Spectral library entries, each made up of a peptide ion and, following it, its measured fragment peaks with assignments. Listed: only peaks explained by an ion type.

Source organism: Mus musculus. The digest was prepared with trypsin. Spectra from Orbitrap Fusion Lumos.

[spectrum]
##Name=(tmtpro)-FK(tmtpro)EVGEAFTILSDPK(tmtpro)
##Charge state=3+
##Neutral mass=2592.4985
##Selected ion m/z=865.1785
# mass int Annotation
120.081 0.09 imm. F
305.215 0.12 intact tag
451.323 0.22 y1
452.288 0.05 b1
507.322 0.07 b3^2+
548.375 1.00 y2
556.854 0.08 b4^2+
585.365 0.04 b5^2+
649.885 0.24 b6^2+
663.407 0.07 y3
685.404 0.27 b7^2+
750.438 0.11 y4
758.940 0.16 b8^2+
800.457 0.16 b9-H2O^2+
809.465 0.13 b9^2+
863.531 0.07 y5
1013.619 0.04 b3
1077.655 0.04 y7
Certainty: 0.99

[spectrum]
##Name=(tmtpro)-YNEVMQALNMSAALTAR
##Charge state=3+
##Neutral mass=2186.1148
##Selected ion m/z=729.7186
# mass int Annotation
101.071 0.20 imm. Q
102.055 0.10 imm. E
104.053 0.32 imm. M
136.076 0.05 imm. Y
172.109 0.06 internal-QA-CO
175.120 0.22 y1
200.104 0.06 internal-QA
228.136 0.06 internal-LN
246.158 0.05 y2
260.108 0.14 internal-MQ
305.217 0.07 intact tag
343.200 0.10 internal-SAAL
347.206 0.05 y3
440.285 0.04 a1
460.290 0.07 y4
468.281 0.22 b1
531.327 0.07 y5
582.322 0.21 b2
602.363 0.13 y6
683.371 0.12 a3
689.399 0.27 y7
711.367 1.00 b3
782.443 0.09 a4
810.435 0.69 b4
820.434 0.16 y8
934.481 0.27 y9
941.479 0.21 b5
1030.544 0.04 y10-NH3
1047.567 0.15 y10
1069.538 0.05 b6
1118.606 0.12 y11
Certainty: 0.99

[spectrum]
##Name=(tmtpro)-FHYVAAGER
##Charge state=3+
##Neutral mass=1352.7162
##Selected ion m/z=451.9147
# mass int Annotation
102.056 0.02 imm. E
110.072 1.00 imm. H
112.088 0.03 imm. R-NH3
120.082 0.03 imm. F
136.076 0.76 imm. Y
143.119 0.02 internal-VA-CO
158.093 0.09 y1-NH3
159.077 0.02 internal-GE-CO
171.114 0.02 internal-VA
175.120 0.21 y1
187.072 0.05 internal-GE
200.104 0.02 internal-AAG
258.111 0.02 internal-AGE
287.137 0.03 y2-NH3
295.176 0.21 b2^2+
305.216 0.17 intact tag
329.145 0.02 internal-AAGE
334.180 0.02 internal-YVA
344.158 0.08 y3-NH3
361.185 0.04 y3
376.708 0.03 b3^2+
415.195 0.05 y4-NH3
424.290 0.21 a1
432.222 0.09 y4
486.229 0.03 y5-NH3
503.260 0.33 y5
561.349 0.14 a2
589.344 0.29 b2
602.329 0.25 y6
765.394 0.16 y7
902.454 0.02 y8
Certainty: 0.99

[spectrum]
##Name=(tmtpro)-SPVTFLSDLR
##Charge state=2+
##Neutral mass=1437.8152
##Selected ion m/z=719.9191
# mass int Annotation
120.081 0.35 imm. F
158.093 0.06 y1-NH3
175.120 0.24 y1
271.179 0.08 y2-NH3
280.168 0.05 internal-PVT-H2O
288.205 1.00 y2
298.178 0.12 internal-PVT
305.216 0.17 intact tag
364.254 0.06 a1
392.249 0.22 b1
445.248 0.04 internal-PVTF
588.375 0.11 b3
671.407 0.05 b4-H2O
689.416 0.12 b4
750.417 0.04 y6
836.489 0.08 b5
851.471 0.05 y7
1047.589 0.15 y9
1151.628 0.03 b8
Certainty: 0.99